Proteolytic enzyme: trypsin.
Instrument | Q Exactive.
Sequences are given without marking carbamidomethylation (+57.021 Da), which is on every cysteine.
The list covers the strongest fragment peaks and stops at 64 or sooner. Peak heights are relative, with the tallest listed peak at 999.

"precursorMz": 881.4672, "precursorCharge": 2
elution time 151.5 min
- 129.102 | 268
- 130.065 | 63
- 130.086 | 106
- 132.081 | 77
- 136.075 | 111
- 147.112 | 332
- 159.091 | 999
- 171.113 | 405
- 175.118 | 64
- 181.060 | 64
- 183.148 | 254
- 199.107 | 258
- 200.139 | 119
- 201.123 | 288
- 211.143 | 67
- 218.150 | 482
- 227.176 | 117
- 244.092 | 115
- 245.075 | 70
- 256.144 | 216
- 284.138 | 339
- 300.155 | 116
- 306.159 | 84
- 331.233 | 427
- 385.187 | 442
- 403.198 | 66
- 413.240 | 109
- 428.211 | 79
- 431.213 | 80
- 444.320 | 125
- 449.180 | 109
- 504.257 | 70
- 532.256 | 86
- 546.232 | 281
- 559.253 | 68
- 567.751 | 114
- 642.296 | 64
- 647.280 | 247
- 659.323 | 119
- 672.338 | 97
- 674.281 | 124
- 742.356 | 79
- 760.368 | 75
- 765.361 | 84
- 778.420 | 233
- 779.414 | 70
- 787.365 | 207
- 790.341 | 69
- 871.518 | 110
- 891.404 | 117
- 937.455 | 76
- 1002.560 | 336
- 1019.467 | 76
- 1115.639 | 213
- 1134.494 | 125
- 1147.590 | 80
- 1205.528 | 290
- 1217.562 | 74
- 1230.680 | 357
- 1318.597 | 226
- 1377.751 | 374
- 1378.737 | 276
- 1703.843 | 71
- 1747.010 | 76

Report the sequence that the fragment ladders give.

For precursor m/z 881.4672 and charge 2+: neutral mass 1760.920 Da.

With water plus a proton (19.018) as the starting point, the y ladder from the C-terminus reads:
y1 147.112: +128.094 = K
y2 218.150: +71.038 = A
y3 331.233: +113.083 = L/I
y4 444.320: +113.087 = L/I
y(n) 871.518: +427.198 = a gap of unknown composition
y(n) 1002.560: +131.042 = M
y(n) 1115.639: +113.079 = L/I
y(n) 1230.680: +115.041 = D
y(n) 1377.751: +147.071 = F
The gap from the last y ion to the whole peptide (MH+) is 384.18, which corresponds to a gap of unknown composition

b series from the N-terminal end, starting value H+ (1.007):
b2 199.107: +198.100 = a gap that could be P + T
b3 385.187: +186.080 = W
b4 532.256: +147.069 = F
b5 647.280: +115.024 = D
b6 760.368: +113.088 = L/I
b7 891.404: +131.036 = M
b8 1019.467: +128.063 = Q
b9 1134.494: +115.027 = D
b10 1205.528: +71.034 = A
b11 1318.597: +113.069 = L/I

Partial sequence: (198.100 Da)WFDLMQDALLLAK. Any L could be I.

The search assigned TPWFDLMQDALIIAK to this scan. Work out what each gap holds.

- TP: calculated 198.100, observed 198.100
Total: 1760.917 Da calculated, 1760.920 Da from the precursor.

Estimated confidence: 0.98
Peak assignments: 159.091 imm(W) | 218.150 y2 | 385.187 b3 | 331.233 y3 | 171.113 a2 | 1377.751 y12 | 1230.680 y11 | 284.138 int PW | 1002.560 y9 | 147.112 y1 | 1205.528 b10 | 201.123 y2-NH3 | 546.232 int PWFD | 129.102 y1-H2O | 199.107 b2 | 647.280 b5 | 1318.597 b11 | 256.144 int PW-CO | 1115.639 y10 | 1134.494 b9 | 444.320 y4 | 659.323 int PWFDL | 200.139 y2-H2O | 227.176 int LI | 891.404 b7 | 300.155 int DAL | 244.092 int QD | 871.518 y8 | 449.180 int WFD | 413.240 int DALI | 130.086 y1-NH3 | 532.256 b4 | 428.211 int QDAL | 742.356 b6-H2O | 1019.467 b8 | 760.368 b6 | 504.257 a4